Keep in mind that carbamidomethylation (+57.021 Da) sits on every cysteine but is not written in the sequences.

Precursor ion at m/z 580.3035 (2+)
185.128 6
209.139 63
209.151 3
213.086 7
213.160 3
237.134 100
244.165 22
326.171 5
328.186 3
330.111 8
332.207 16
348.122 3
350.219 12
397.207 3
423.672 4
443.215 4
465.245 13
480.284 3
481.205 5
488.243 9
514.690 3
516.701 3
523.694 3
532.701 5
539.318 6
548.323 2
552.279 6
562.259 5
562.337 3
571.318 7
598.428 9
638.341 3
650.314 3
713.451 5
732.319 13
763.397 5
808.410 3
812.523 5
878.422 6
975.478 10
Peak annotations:
244.165,y2
650.314,y6
763.397,y7
878.422,y8
975.478,y9
488.243,y9²⁺
185.128,b2
397.207,b4
Proposed peptide: IAPDLAGYDPK, 0.99
Mods: none; Chemical formula: C53H82N12O17; Share of listed intensity explained: 16%; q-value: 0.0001; Species: Chaetomium thermophilum; Order taken from the database: I1-A2, A6-D9, P10-K11

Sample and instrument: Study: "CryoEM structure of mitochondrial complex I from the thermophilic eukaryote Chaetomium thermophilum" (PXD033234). Sample organism: Thermochaetoides thermophila. The sample: material: purified mitochondrial complex I. Proteolysis: trypsin. The spectra come from Orbitrap Fusion Lumos, and fragmentation was by HCD.